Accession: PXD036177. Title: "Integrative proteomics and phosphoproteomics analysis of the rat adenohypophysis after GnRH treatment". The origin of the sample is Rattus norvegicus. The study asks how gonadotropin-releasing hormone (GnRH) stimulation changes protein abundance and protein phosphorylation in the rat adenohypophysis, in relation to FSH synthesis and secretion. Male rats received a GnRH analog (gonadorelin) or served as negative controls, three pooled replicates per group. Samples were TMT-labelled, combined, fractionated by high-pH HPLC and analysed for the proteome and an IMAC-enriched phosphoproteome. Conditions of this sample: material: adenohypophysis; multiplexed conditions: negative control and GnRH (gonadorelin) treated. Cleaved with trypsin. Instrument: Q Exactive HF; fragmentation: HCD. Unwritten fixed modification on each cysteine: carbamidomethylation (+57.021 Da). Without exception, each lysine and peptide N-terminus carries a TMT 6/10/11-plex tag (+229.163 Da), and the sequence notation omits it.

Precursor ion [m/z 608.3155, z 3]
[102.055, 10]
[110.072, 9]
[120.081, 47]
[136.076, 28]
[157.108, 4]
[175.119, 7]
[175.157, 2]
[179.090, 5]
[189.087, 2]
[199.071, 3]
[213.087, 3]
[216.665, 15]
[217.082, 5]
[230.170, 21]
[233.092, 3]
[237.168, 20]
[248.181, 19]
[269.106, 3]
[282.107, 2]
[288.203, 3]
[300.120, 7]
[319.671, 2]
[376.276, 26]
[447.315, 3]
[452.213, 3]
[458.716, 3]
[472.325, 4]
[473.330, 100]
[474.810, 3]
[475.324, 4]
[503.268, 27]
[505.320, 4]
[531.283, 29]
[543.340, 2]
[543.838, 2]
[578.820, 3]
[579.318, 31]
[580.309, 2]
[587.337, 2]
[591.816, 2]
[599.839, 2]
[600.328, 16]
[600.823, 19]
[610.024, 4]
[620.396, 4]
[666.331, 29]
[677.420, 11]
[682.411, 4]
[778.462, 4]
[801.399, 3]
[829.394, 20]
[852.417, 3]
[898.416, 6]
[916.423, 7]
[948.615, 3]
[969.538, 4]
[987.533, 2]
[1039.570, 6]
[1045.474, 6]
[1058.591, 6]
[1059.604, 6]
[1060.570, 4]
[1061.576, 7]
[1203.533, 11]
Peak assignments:
376.276  y1+ +K
473.330  y2+ +P
237.168  y2++
620.396  y3+ +F
677.420  y4+ +G
778.462  y5+ +T
503.268  b3+ +GTN(deam)
666.331  b4+ +Y
829.394  b5+ +Y
916.423  b6+ +S
1045.474  b7+ +E
1203.533  b9+ +TG
898.416  b6-H2O+
801.399  a5+
189.087  int. TN(deam)-CO
199.071  int. TN(deam)-H2O
217.082  int. TN(deam)
102.055  imm. E
120.081  imm. F
136.076  imm. Y
230.170  cleaved tag
Possible peptides:
1) GTN(deam)YYSETGFPK - highly likely
PTMs: deamidation on N3
Chemical formula: C78[13C]8H125N15[15N]2O26
Theoretical neutral mass: 1821.9191 Da
Precursor error: +3.1 ppm
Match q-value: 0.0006